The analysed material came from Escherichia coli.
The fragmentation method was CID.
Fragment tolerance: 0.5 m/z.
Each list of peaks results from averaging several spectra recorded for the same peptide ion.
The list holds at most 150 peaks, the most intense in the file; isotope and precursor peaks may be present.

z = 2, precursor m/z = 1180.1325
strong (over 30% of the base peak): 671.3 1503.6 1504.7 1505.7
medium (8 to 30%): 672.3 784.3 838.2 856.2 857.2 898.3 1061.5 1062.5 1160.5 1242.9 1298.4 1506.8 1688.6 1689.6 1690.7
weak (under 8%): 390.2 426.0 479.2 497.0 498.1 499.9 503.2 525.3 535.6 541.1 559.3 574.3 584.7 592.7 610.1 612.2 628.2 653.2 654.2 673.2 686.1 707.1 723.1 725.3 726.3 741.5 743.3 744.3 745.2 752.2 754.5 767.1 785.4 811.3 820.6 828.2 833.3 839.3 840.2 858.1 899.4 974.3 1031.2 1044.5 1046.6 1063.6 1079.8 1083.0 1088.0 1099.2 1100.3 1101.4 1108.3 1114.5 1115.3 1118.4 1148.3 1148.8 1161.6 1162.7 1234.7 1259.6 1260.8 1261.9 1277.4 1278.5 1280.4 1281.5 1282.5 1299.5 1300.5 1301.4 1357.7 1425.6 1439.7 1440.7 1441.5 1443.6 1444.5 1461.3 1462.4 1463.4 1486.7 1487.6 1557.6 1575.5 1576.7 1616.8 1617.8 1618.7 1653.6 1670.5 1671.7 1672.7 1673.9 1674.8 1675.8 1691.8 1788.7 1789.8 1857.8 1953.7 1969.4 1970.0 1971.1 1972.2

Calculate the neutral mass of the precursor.
Applying (m/z − 1.00728) × 2 yields 2358.250 Da.

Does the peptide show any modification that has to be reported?
Yes; oxidation on M11.

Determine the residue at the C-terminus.
Lysine, i.e. K.

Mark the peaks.
mz,ion
390.2,y4
503.2,y5
671.3,y7
784.3,y8
898.3,y9
1061.5,y10
1160.5,y11
1259.6,y12
1503.6,y14
1616.8,y15
1673.9,y16
1788.7,y17
686.1,b7
856.2,b9
1298.4,b13
1575.5,b15
1688.6,b16
1970.0,b19
653.2,y7-H2O
1486.7,y14-NH3
725.3,b8-H2O
838.2,b9-H2O
1280.4,b13-H2O
1443.6,b14-H2O
672.3,y7 iso1
726.3,b8-H2O iso1
785.4,y8 iso1
839.3,b9-H2O iso1
857.2,b9 iso1
899.4,y9 iso1
1062.5,y10 iso1
1161.6,y11 iso1
1281.5,b13-H2O iso1
1299.5,b13 iso1
1444.5,b14-H2O iso1
1487.6,y14-NH3 iso1
1504.7,y14 iso1
1576.7,b15 iso1
1617.8,y15 iso1
1674.8,y16 iso1
1689.6,b16 iso1
1789.8,y17 iso1
1971.1,b19 iso1

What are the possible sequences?
* AIIDSADGLPM(+15.99)VVYNIPALSGVK 99%

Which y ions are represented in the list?
y4, y5, y7, y8, y9, y10, y11, y12, y14, y15, y16 and y17.

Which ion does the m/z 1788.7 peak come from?
Identity of m/z 1788.7: y17 - the last 17 residues (DGLPMVVYNIPALSGVK), charge 1+.

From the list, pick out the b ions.
b7, b9, b13, b15, b16 and b19.

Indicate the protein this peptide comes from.
N-acetylneuraminate lyase (nanA, P0A6L4), residues 124 to 146.